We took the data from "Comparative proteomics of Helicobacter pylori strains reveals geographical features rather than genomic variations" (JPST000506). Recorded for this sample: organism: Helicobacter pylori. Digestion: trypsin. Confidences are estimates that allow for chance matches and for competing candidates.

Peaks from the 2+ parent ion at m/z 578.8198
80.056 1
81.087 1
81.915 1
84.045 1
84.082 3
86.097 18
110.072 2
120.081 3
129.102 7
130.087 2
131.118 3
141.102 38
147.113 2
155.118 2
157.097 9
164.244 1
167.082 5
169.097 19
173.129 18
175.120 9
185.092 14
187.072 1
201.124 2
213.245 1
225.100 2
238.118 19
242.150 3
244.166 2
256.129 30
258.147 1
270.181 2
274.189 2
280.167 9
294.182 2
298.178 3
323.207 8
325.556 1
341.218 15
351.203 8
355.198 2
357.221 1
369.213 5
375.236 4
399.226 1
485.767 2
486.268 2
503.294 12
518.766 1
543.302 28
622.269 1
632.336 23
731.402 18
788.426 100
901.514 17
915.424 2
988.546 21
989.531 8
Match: APSIGVEQTVR
Confidence in the match: 99%
Other candidates: -
Modifications: none
Chemical formula: C49H85N15O17
Theoretical neutral mass: 1155.6248 Da
Error: +0.2 ppm
Matched intensity: 90%
Bond coverage: 10 of 10
Observed mass: 1155.625 Da
Labelled peaks:
84.045  imm. E-H2O
86.097  imm. L/I
129.102  GV-CO internal
141.102  a2
157.097  GV internal
167.082  PS-H2O internal
169.097  b2
173.129  SI-CO internal
175.120  y1
185.092  PS internal
201.124  SI internal
238.118  b3-H2O
256.129  b3
258.147  SIG internal
270.181  IGV internal
274.189  y2
280.167  PSI-H2O internal
298.178  PSI internal
341.218  a4
351.203  b4-H2O
355.198  PSIG internal
357.221  y3-H2O
369.213  b4
375.236  y3
399.226  IGVE internal
485.767  y9-H2O^2+
486.268  y4-NH3
503.294  y4
543.302  y10^2+
632.336  y5
731.402  y6
788.426  y7
901.514  y8
988.546  y9